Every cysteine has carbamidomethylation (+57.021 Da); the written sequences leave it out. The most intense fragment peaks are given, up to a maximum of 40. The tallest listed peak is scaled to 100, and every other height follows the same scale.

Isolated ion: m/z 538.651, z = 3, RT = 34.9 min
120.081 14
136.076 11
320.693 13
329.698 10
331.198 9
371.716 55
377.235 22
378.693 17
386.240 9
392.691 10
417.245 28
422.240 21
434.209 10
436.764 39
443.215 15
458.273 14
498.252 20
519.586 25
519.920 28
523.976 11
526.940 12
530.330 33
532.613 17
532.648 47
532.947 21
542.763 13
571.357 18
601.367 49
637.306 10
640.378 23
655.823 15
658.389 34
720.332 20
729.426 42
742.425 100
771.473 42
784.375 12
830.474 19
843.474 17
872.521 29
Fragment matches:
mz,ion
331.198,y3
742.425,y6
371.716,y6++
843.474,y7
422.240,y7++
729.426,y13++
458.273,b4
571.357,b5
658.389,b6
329.698,b6++
771.473,b7
386.240,b7++
872.521,b8
436.764,b8++
640.378,b6-H2O
320.693,b6-H2O++
377.235,b7-H2O++
532.648,p-H2O+++
Putative peptide: RTSIISLTPWKPSK
Certainty: near certain
Calculated mass: 1612.9301 Da | Observed mass: 1612.931 Da | Order taken from the database: T2-I4, P9-K11, P12-K14
Probably co-isolated: GLHSQNFTQALLER [z=3] - y3 417.245, y4 530.330, y5 601.367, b6 637.306, b7 784.375, y7 830.474

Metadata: Experimental condition: run type: standard. Ions fragmented via HCD. Material: synthetic peptides.